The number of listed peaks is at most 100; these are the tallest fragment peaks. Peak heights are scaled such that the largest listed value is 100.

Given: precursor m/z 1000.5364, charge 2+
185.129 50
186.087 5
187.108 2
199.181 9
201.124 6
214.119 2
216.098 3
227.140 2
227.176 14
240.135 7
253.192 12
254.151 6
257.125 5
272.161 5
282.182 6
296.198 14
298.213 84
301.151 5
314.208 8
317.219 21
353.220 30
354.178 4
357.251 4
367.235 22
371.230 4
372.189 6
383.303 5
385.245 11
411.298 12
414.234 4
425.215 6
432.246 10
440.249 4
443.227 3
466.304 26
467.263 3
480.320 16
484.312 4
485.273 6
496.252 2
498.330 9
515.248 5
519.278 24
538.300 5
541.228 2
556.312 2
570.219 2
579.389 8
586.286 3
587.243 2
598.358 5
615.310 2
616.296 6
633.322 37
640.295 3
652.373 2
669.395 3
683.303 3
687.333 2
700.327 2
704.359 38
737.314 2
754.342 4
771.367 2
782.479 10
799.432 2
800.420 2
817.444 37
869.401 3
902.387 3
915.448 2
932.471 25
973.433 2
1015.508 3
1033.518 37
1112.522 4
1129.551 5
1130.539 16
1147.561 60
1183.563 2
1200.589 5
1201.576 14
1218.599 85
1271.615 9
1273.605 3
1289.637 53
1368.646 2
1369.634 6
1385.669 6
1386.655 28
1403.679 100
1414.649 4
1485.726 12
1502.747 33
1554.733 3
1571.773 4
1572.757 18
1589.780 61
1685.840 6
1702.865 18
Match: AIILSVNAANTDLANSDGLK
ID confidence: very strong
Also possible: none found
Chemical formula: C85H146N24O31
Theoretical neutral mass: 1999.0586 Da
Mass error: -0.2 ppm
Bonds covered: 16 of 19
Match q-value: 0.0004
Precursor neutral mass: 1999.058 Da
Fragment matches:
317.219 → y3
432.246 → y4
519.278 → y5
633.322 → y6
704.359 → y7
817.444 → y8
932.471 → y9
1033.518 → y10
1147.561 → y11
1218.599 → y12
1289.637 → y13
1403.679 → y14
1502.747 → y15
1589.780 → y16
1702.865 → y17
185.129 → b2
298.213 → b3
411.298 → b4
498.330 → b5
782.479 → b8
414.234 → y4-H2O
615.310 → y6-H2O
616.296 → y6-NH3
687.333 → y7-NH3
799.432 → y8-H2O
800.420 → y8-NH3
915.448 → y9-NH3
1015.508 → y10-H2O
1129.551 → y11-H2O
1130.539 → y11-NH3
1200.589 → y12-H2O
1201.576 → y12-NH3
1271.615 → y13-H2O
1385.669 → y14-H2O
1386.655 → y14-NH3
1485.726 → y15-NH3
1571.773 → y16-H2O
1572.757 → y16-NH3
1685.840 → y17-NH3
480.320 → b5-H2O
579.389 → b6-H2O
383.303 → a4
186.087 → int NA
187.108 → int SV
199.181 → int II-CO
201.124 → int LS
214.119 → int VN
216.098 → int NT
227.176 → int II
257.125 → int NAA
296.198 → int ILS-H2O
301.151 → int SVN
314.208 → int ILS
372.189 → int SVNA

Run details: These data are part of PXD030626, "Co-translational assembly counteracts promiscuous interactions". Species: Saccharomyces cerevisiae. The study asks whether structural motifs in yeast nucleoporins drive co-translational assembly of nuclear pore subcomplexes. Quantitative mass spectrometry of StrepII-tagged Nsp1 pull-downs compared complex composition between Nup57 wild-type and Nup57 mutant strains (alpha-beta domain deletion and CCS1 chimeras with Nup82). Recorded for this sample: material: affinity pull-down eluate. Protease used: trypsin. The instrument used was Orbitrap Fusion Lumos. Peaks come from MaxQuant's processed lists, in which most multiply charged fragments are given as 1+.